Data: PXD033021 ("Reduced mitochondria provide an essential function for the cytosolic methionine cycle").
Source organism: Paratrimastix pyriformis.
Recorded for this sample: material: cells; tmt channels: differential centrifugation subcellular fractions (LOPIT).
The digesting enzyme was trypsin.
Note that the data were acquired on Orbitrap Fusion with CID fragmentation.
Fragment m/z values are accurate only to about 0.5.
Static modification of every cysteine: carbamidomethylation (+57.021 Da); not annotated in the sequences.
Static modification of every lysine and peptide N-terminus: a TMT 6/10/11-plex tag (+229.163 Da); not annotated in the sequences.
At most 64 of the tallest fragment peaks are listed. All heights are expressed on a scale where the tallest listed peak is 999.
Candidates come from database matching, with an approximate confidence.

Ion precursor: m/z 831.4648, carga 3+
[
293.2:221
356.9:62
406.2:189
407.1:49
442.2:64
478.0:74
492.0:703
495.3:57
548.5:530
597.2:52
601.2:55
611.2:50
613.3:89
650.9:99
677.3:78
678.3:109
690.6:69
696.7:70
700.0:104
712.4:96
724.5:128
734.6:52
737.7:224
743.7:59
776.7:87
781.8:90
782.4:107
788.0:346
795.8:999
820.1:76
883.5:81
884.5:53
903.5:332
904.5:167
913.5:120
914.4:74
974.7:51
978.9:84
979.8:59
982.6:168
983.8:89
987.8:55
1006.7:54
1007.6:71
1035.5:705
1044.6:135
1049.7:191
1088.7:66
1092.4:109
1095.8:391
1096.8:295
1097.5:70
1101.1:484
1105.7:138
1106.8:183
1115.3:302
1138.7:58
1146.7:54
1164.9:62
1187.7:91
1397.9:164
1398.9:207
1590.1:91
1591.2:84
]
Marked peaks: b14^2 (795.8), b19-18^2 (1035.5), b8^2 (492.0), b9^2 (548.5), b20^2 (1101.1), b9 (1095.8), y8 (903.5), b9 13C (1096.8), y2 (293.2), y3 (406.2), b8 (982.6), y8 13C (904.5), y13 (1397.9), b5 (712.4), y11 (1187.7), b14 (1590.1), b8 13C (983.8), b4 (613.3), b14 13C (1591.2), b7 (883.5), y6 (677.3), y13-18^2 (690.6), b5^2 (356.9), b18^2 (987.8), b7 13C (884.5), y3 13C (407.1)
First choice: AQLAVGNVLPIGNLPEGTIICN 90%
Precursor error: +2.2 ppm | Backbone bonds with an ion: 11 of 21 | Protein match: 60S ribosomal protein L8-3 (PAPYR_2809, A0ABQ8UP62) | Taxon: Paratrimastix pyriformis | Specificity: one end was not made by the enzyme